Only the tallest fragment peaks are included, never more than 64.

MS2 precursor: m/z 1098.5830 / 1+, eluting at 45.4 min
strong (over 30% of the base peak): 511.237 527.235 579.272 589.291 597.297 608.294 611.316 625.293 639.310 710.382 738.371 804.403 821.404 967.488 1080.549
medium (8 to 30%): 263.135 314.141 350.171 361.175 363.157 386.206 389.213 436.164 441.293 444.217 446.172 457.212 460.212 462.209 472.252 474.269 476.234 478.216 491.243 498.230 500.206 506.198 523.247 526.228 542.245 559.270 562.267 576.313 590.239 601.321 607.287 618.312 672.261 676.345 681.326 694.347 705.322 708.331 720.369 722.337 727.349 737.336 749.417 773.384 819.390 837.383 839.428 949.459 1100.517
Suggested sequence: VYSQFITQL, 99%
Elemental formula: C52H79N11O15
Precursor mass error: +0.0 ppm
Intensity explained: 40%
Bond coverage: 7 of 8
From protein: DNA repair protein RAD50 (RAD50, Q92878)
Peaks accounted for:
749.417,y(6)
263.135,b(2)
350.171,b(3)
478.216,b(4)
625.293,b(5)
738.371,b(6)
839.428,b(7)
967.488,b(8)
460.212,b(4)-H2O
607.287,b(5)-H2O
720.369,b(6)-H2O
821.404,b(7)-H2O
949.459,b(8)-H2O
597.297,a(5)
710.382,a(6)
1080.549,parent-H2O
389.213,internal-QFI
526.228,internal-YSQF

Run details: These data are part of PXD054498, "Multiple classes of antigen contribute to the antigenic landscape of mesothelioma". The material is from Homo sapiens. Sample details: material: pleural effusion cells; clinical group: epithelioid malignant pleural mesothelioma; extract: HLA class I peptides (W6/32 immunoprecipitation). The peptides were measured without protease digestion. Spectra from Bruker Daltonics timsTOF series.